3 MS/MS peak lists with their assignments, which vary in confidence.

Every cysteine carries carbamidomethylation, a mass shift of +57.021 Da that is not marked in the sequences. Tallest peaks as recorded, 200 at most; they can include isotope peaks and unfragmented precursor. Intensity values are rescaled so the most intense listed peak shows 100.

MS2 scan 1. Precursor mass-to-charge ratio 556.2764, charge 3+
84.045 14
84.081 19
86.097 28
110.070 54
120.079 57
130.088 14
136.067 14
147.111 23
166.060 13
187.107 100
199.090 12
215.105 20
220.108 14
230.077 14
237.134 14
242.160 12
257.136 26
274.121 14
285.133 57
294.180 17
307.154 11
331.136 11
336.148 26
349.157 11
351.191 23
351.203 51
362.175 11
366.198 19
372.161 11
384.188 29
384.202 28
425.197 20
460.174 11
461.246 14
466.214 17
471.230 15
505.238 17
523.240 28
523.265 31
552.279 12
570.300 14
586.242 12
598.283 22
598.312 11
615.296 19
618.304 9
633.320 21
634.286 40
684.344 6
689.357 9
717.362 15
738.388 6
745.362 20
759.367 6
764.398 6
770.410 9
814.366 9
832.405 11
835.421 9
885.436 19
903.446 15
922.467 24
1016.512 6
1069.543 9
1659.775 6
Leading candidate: DVFVHFSAIQGN(deam)GFK, probability 98%
Explained peaks: a2 (187.107) | immonium F (120.079) | immonium H (110.070) | y3 (351.203) | y6-NH3 (634.286) | immonium L/I (86.097) | y9 (922.467) | y1 (147.111) | b2 (215.105) | b6 (745.362) | b8-H2O (885.436) | immonium K-NH3 (84.081) | y2 (294.180) | b8 (903.446) | y1-NH3 (130.088) | immonium Q-NH3 (84.045) | internal GN(deam)G (230.077) | internal VH (237.134) | b4 (461.246) | b7 (832.405) | b3 (362.175) | b5 (598.312) | y10 (1069.543) | y8 (835.421) | y7 (764.398) | b9 (1016.512)

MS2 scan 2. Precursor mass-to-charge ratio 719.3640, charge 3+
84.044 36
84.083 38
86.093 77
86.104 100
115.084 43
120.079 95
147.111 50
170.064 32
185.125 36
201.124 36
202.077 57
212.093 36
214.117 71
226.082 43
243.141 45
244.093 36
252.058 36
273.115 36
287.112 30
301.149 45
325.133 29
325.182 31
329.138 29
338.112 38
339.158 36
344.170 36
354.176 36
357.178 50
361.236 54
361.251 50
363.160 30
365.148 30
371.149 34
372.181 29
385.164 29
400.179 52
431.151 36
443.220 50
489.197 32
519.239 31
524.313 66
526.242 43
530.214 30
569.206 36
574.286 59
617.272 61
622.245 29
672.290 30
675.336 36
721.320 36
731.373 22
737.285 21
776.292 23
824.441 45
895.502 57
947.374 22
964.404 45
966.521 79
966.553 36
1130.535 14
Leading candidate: SSW(kyn)QEVNELIAASNVYTIK, probability 85%
Explained peaks: y9 (966.521) | y4 (524.313) | y8 (895.502) | y1 (147.111) | internal QEV (357.178) | y3 (361.251) | y7 (824.441) | b8 (964.404) | immonium E-H2O (84.044) | b6 (721.320) | b3 (365.148) | b5 (622.245) | b8-NH3 (947.374)

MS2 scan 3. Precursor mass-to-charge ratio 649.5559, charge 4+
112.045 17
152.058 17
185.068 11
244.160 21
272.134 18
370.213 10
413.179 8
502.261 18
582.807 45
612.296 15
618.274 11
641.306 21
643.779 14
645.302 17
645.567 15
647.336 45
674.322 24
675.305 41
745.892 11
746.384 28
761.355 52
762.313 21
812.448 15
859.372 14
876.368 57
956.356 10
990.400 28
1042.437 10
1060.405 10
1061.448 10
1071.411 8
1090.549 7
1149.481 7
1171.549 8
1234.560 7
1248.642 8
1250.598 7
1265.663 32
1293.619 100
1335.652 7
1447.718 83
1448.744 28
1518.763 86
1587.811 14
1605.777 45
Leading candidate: RDVRPPAGWEEPGASNN(deam)SGDNGSPK, probability 55%; or RDVRPPAGWEEPGASNNSGDN(deam)GSPK, probability 15%; or RDVRPPAGWEEPGASN(deam)NSGDNGSPK, probability 10%
Explained peaks (first sequence): b11 (1293.619) | b14 (1518.763) | b13 (1447.718) | y9 (876.368) | y8 (761.355) | b11^2 (647.336) | b15 (1605.777) | b10^2 (582.807) | y10 (990.400) | y7 (674.322) | b18^3 (641.306) | y5 (502.261) | b2 (272.134) | parent-NH3^4 (645.302) | b17^3 (612.296) | y4-H2O (370.213) | y11-NH3 (1060.405)

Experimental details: The sample was prepared from Escherichia coli. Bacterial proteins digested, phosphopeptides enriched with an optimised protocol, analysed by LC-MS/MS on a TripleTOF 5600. Proteins were subjected to digestion with trypsin. The instrument used was TripleTOF 5600.